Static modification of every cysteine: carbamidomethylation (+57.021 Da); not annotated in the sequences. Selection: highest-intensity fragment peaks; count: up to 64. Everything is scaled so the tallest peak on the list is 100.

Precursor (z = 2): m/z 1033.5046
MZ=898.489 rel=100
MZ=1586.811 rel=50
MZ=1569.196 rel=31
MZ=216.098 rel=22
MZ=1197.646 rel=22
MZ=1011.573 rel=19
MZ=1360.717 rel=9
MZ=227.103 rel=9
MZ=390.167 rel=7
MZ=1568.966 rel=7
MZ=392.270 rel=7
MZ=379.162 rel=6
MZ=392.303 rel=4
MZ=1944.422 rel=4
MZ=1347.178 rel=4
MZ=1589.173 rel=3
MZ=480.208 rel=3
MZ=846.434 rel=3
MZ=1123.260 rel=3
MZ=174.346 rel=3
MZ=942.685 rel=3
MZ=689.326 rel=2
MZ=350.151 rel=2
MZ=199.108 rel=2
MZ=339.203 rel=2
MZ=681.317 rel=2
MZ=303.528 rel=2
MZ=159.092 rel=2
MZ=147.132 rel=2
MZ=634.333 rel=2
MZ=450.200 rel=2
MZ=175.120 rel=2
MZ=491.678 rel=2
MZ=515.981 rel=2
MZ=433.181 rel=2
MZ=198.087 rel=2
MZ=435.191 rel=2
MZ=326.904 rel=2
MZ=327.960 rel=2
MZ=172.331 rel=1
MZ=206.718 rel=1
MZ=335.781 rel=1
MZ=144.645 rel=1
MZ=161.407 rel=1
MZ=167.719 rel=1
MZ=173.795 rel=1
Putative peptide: TNYTPEYWIPIQWAQR [90%]
Mods: none
Elemental formula: C98H136N24O26
Monoisotopic mass: 2065.0058 Da
Mass error: -5.4 ppm
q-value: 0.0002
Precursor neutral mass: 2064.995 Da
Residues the ladder does not order: T1-N2, P5-E6, P10-Q15
Fragment assignments:
159.092 → imm. W
175.120 → y1+
198.087 → b2-H2O+
199.108 → int. TP
216.098 → b2+
227.103 → int. PE
339.203 → int. PIQ
350.151 → int. YW
379.162 → b3+
390.167 → int. PEY
480.208 → b4+
689.326 → int. PEYWI
898.489 → y7+
1011.573 → y8+
1197.646 → y9+
1360.717 → y10+
1586.811 → y12+

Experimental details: Source species: Schistosoma mansoni. Sample conditions: material: esophageal fragment; time: adult, 45 days after mouse infection. Enzyme: trypsin.